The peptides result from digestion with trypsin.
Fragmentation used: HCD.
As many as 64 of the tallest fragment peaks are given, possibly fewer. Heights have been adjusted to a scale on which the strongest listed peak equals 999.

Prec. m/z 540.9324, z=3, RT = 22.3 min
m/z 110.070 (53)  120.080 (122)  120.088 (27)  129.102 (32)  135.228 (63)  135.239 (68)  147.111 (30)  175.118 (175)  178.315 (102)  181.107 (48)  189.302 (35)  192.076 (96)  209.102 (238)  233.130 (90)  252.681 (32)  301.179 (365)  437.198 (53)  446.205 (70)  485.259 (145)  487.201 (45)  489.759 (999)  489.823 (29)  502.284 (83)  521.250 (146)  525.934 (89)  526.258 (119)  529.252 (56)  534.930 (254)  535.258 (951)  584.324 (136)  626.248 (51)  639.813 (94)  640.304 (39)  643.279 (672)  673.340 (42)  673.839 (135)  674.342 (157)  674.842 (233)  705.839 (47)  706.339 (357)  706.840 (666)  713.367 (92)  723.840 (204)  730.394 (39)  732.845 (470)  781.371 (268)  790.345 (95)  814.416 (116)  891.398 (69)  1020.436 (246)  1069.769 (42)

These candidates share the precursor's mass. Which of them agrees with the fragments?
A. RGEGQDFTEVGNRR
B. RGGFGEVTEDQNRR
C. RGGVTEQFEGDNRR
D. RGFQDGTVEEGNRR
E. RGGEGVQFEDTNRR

(A)
Ion matches (b and y): 13 for A, 3 for B, 3 for C, 4 for D and 3 for E.

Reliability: near certain
Annotation: 175.118 y1 | 502.284 y4 | 301.179 y5²⁺ | 730.394 y6 | 489.759 y8²⁺ | 639.813 y11²⁺ | 732.845 y13²⁺ | 643.279 b6 | 790.345 b7 | 891.398 b8 | 446.205 b8²⁺ | 1020.436 b9 | 723.840 b13²⁺ | 485.259 y4-NH3 | 584.324 y5-NH3 | 713.367 y6-NH3 | 814.416 y7-NH3 | 626.248 b6-NH3 | 437.198 b8-H2O²⁺ | 534.930 precursor-H2O³⁺ | 535.258 precursor-NH3³⁺ | 120.080 immonium F